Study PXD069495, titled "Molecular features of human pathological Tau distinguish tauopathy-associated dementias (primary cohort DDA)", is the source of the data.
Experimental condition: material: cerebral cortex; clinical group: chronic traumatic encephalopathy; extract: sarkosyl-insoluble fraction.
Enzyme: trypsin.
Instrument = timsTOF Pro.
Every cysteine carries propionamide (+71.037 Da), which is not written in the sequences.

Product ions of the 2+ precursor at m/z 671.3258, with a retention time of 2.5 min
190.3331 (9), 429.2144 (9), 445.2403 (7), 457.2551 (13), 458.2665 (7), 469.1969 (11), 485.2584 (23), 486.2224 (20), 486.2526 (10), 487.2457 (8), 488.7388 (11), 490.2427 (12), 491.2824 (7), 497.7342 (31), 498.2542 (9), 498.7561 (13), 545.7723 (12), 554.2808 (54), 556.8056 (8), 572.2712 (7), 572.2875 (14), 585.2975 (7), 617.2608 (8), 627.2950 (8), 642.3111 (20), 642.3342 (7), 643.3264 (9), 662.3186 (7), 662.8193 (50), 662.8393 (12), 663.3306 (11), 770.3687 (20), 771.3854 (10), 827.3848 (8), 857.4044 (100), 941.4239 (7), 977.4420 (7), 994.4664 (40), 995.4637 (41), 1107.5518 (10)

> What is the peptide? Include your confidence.
AYIHSQGVCHR (secure, 99%)

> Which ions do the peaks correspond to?
429.2144: y7(2+)
457.2551: a4
469.1969: y3-NH3
485.2584: b4
486.2224: y3
488.7388: y8-H2O(2+)
497.7342: y8(2+)
545.7723: y9-NH3(2+)
554.2808: y9(2+)
572.2875: b5
585.2975: y4
627.2950: y10-NH3(2+)
642.3111: y5
662.3186: prec-H2O(2+)
662.8193: prec-NH3(2+)
770.3687: y6
857.4044: y7
977.4420: y8-NH3
994.4664: y8
995.4637: y8+i
1107.5518: y9